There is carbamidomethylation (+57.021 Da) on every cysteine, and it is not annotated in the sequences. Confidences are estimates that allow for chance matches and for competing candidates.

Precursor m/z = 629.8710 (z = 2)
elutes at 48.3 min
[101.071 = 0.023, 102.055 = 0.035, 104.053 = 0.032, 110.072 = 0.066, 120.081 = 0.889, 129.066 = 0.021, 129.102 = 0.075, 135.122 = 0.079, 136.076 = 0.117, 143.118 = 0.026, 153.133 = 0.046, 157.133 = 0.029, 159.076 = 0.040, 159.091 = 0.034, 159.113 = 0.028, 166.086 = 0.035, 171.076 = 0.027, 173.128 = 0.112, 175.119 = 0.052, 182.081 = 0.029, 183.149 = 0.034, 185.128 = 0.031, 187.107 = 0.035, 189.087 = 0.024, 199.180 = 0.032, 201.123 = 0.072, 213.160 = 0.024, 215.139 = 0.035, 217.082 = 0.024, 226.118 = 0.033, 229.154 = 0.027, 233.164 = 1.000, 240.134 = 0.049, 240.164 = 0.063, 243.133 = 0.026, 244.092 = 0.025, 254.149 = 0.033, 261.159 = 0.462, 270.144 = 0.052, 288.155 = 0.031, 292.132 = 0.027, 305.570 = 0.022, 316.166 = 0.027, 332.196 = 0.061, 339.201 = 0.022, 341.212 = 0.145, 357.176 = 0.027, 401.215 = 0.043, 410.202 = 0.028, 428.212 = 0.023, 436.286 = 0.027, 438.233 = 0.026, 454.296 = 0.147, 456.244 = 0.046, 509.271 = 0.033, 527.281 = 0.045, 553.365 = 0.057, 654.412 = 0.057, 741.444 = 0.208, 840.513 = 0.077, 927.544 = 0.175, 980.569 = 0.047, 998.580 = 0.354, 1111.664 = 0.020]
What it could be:
- FLASVSTVLTSK[Label:13C(6)] - weak, 50%
- FIASVSTVLTSK[Label:13C(6)] - weak, 50%
What each peak is, taking the likeliest candidate: 120.081 (imm(F)); 135.122 (y(1)-H2O+); 153.133 (y(1)+); 157.133 (internal LA-CO); 159.076 (internal AS); 159.113 (internal SV-CO); 171.076 (internal ST-H2O); 173.128 (internal TV-CO); 185.128 (internal LA); 187.107 (internal SV); 189.087 (internal ST); 201.123 (internal TV); 213.160 (internal VL); 215.139 (internal LT); 233.164 (a(2)+); 240.164 (y(2)+); 261.159 (b(2)+); 270.144 (internal VST-H2O); 288.155 (internal VST); 332.196 (b(3)+); 341.212 (y(3)+); 401.215 (b(4)-H2O+); 436.286 (y(4)-H2O+); 454.296 (y(4)+); 553.365 (y(5)+); 654.412 (y(6)+); 741.444 (y(7)+); 840.513 (y(8)+); 927.544 (y(9)+); 980.569 (y(10)-H2O+); 998.580 (y(10)+); 1111.664 (y(11)+)

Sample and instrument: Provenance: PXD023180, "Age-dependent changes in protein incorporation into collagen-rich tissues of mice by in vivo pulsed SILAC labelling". Species: Mus musculus. The digest was prepared with trypsin. How were the ions fragmented? By HCD.